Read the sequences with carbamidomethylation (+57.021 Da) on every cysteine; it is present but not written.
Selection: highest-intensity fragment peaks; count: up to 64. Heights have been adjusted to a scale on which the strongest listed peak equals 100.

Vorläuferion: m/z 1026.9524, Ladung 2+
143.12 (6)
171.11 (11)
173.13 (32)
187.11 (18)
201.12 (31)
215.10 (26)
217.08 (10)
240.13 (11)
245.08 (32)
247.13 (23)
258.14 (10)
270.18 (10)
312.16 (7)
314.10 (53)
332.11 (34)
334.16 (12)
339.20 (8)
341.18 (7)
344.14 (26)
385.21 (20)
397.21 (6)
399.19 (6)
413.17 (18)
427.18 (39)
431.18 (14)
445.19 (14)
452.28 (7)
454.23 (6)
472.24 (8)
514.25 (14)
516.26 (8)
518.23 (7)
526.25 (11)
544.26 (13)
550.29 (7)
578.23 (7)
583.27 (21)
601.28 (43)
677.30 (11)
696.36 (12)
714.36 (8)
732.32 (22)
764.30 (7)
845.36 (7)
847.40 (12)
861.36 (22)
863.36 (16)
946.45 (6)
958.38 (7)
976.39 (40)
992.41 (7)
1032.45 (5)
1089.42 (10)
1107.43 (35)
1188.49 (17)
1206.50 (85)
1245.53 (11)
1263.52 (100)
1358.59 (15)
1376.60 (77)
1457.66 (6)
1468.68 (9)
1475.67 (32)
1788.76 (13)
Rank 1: DVEKEMEDMVGLVDESID 99%
PTMs: none
Formula: C84H137N19O36S2
Matched intensity: 81%
Precursor neutral mass: 2051.890 Da
Fragment ions:
143.12 (6) [int(GL-CO)]
171.11 (11) [int(GL)]
173.13 (32) [int(SI-CO)]
187.11 (18) [a2+]
201.12 (31) [int(SI)]
215.10 (26) [b2+]
217.08 (10) [int(ES)]
240.13 (11) [int(EK-H2O)]
245.08 (32) [int(ED)]
247.13 (23) [y2+]
258.14 (10) [int(EK)]
270.18 (10) [int(VGL)]
312.16 (7) [unknown]
314.10 (53) [int(DES-H2O)]
332.11 (34) [int(DES)]
334.16 (12) [y3+]
339.20 (8) [unknown]
341.18 (7) [unknown]
344.14 (26) [b3+]
385.21 (20) [int(GLVD)]
397.21 (6) [unknown]
399.19 (6) [unknown]
413.17 (18) [unknown]
427.18 (39) [unknown]
431.18 (14) [int(VDES)]
445.19 (14) [y4-H2O+]
452.28 (7) [unknown]
454.23 (6) [b4-H2O+]
472.24 (8) [b4+]
514.25 (14) [unknown]
516.26 (8) [unknown]
518.23 (7) [int(EKEM)]
526.25 (11) [unknown]
544.26 (13) [unknown]
550.29 (7) [unknown]
578.23 (7) [y5+]
583.27 (21) [b5-H2O+]
601.28 (43) [b5+]
677.30 (11) [y6+]
696.36 (12) [unknown]
714.36 (8) [unknown]
732.32 (22) [b6+]
764.30 (7) [unknown]
845.36 (7) [unknown]
847.40 (12) [y8+]
861.36 (22) [b7+]
863.36 (16) [unknown]
946.45 (6) [unknown]
958.38 (7) [b8-H2O+]
976.39 (40) [b8+]
992.41 (7) [unknown]
1032.45 (5) [unknown]
1089.42 (10) [b9-H2O+]
1107.43 (35) [b9+]
1188.49 (17) [b10-H2O+]
1206.50 (85) [b10+]
1245.53 (11) [unknown]
1263.52 (100) [b11+]
1358.59 (15) [b12-H2O+]
1376.60 (77) [b12+]
1457.66 (6) [b13-H2O+]
1468.68 (9) [unknown]
1475.67 (32) [b13+]
1788.76 (13) [b16-H2O+]

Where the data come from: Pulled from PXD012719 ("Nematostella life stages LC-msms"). Sample: Nematostella vectensis. Proteins were subjected to digestion with trypsin. The instrument used was Q Exactive. Processing: isotope clusters collapsed and converted to charge 1; other peaks left as measured.